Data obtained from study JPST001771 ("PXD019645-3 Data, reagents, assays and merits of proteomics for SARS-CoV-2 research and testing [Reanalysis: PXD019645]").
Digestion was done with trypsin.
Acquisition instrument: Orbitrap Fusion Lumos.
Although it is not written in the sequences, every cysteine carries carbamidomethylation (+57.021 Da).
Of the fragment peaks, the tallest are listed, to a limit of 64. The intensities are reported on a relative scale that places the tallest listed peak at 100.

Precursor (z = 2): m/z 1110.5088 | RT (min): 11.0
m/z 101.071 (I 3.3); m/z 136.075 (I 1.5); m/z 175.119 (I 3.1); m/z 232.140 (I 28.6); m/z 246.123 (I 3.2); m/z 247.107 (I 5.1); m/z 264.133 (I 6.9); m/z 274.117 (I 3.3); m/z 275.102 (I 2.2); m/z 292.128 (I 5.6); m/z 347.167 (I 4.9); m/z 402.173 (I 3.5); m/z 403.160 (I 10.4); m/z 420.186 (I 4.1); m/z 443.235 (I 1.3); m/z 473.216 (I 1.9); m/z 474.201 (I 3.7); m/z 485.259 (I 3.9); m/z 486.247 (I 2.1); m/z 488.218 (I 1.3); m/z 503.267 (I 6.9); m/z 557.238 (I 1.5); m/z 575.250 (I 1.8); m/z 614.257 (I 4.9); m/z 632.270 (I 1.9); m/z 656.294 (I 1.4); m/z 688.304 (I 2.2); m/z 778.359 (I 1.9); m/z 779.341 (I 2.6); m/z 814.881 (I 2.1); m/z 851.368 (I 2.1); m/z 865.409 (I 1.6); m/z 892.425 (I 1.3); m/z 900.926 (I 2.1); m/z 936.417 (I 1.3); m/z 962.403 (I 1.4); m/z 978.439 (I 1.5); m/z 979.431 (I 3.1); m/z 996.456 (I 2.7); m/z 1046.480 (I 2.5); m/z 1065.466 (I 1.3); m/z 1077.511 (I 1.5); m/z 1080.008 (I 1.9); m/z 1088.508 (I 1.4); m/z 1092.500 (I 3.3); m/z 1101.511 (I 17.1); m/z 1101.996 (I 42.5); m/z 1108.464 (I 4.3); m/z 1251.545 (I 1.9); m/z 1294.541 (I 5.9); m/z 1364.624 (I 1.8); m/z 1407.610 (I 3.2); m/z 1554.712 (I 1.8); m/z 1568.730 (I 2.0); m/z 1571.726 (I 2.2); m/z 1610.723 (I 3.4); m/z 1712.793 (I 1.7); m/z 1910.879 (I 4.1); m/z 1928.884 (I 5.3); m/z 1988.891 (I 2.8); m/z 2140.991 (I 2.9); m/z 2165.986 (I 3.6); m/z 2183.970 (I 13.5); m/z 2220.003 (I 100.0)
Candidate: QYQATGFLWEQYSDRDGR 0.99
Monoisotopic mass: 2219.0032 Da | Precursor error: -0.1 ppm | Backbone bonds with an ion: 12 of 17 | Measured neutral mass: 2219.003 Da | Residues the ladder does not order: F7-L8, W9-E10, Q11-D14
Fragment ions:
101.071 a1
136.075 immonium Y
175.119 y1
232.140 y2
264.133 a2
274.117 b2-H2O
275.102 b2-NH3
292.128 b2
347.167 y3
402.173 b3-H2O
403.160 b3-NH3
420.186 b3
473.216 b4-H2O
474.201 b4-NH3
485.259 y4-H2O
486.247 y4-NH3
503.267 y4
575.250 b5-NH3
632.270 b6-NH3
656.294 y10²⁺
688.304 y6-NH3
778.359 b7-H2O
779.341 b7-NH3
814.881 y13²⁺
851.368 y7-NH3
865.409 y14²⁺
892.425 b8-NH3
900.926 y15²⁺
978.439 y8-H2O
979.431 y8-NH3
996.456 y8
1046.480 y17²⁺
1077.511 b9-H2O
1101.511 precursor-H2O²⁺
1101.996 precursor-NH3²⁺
1108.464 y9-NH3
1294.541 y10-NH3
1407.610 y11-NH3
1554.712 y12-NH3
1571.726 y12
1610.723 y13-H2O
1712.793 y14-NH3
1910.879 y16-H2O
1928.884 y16
1988.891 b16
2220.003 precursor